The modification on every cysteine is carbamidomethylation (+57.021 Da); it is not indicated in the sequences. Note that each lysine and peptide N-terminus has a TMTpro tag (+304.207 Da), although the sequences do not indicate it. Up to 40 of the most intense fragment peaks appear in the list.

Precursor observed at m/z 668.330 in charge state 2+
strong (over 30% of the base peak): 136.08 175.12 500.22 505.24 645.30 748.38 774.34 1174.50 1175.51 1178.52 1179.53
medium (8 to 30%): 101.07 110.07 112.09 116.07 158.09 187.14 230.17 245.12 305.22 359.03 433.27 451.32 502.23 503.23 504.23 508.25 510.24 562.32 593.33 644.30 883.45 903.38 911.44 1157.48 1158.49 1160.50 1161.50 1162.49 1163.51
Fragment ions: 101.07 immonium Q, 112.09 immonium R-17, 136.08 immonium Y, 158.09 y1-17, 175.12 y1, 245.12 y2-17, 305.22 intact tag, 433.27 b1, 562.32 b2, 645.30 y5, 748.38 b4, 774.34 y6, 883.45 a5, 903.38 y7, 911.44 b5
Peptide matches:
1. QEEGYYSR, probability 99%
Modified residues: only the fixed ones; Calculated monoisotopic mass: 1334.6427 Da; Intensity explained: 42%; Cleavages seen: 6 of 7; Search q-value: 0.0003; Taxon: Homo sapiens; Neutral mass: 1334.645 Da; Stretches of unproven order: Y6-S7

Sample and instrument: Material from Homo sapiens was analysed. PC3 cells treated with gemfibrozil or DMSO, heat-challenged at several temperatures, soluble proteins digested, TMT16 labelled and pooled per temperature, fractionated offline, analysed on a Q Exactive. The sample: strain: PC3; fraction: 18. Protease used: trypsin. Fragmentation by HCD; spectra measured on Q Exactive.